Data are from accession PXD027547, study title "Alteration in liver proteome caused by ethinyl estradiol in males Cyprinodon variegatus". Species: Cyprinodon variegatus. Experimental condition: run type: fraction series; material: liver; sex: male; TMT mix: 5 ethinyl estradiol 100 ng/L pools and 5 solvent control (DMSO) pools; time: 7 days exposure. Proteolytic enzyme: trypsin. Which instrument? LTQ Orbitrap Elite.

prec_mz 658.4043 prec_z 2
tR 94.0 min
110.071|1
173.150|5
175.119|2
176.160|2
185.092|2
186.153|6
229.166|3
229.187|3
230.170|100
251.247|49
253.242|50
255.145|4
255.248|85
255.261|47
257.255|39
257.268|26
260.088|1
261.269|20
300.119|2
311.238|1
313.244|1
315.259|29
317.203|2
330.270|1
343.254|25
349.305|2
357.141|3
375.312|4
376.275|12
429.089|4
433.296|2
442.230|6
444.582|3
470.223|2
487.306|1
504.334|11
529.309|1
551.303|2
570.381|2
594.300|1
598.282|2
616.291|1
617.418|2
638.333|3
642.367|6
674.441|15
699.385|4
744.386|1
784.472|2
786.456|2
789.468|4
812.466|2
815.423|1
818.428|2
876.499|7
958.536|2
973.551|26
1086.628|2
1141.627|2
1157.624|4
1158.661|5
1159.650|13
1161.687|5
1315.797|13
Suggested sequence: [TMT6plex]-LPSDGLQK[TMT6plex]
Estimated probability: 0.99
Close rivals: none
Elemental formula: C53[13C]8H104N12[15N]2O17 | Calculated monoisotopic mass: 1314.7913 Da | Error: +2.1 ppm | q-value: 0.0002 | Measured neutral mass: 1314.794 Da | Residues whose order the peaks leave open: none
Fragment annotation: y1 (376.28) | y2 (504.33) | y3 (617.42) | y4 (674.44) | y5 (789.47) | y6 (876.50) | y7 (973.55) | b1 (343.25) | b4 (642.37) | b5 (699.39) | b6 (812.47) | y2-NH3 (487.31) | a1 (315.26) | a6 (784.47) | parent (1315.80) | int. SDG (260.09) | int. PSD (300.12) | int. PSDG (357.14) | int. PSDGL (470.22) | int. PSDGLQ (598.28) | whole tag (230.17)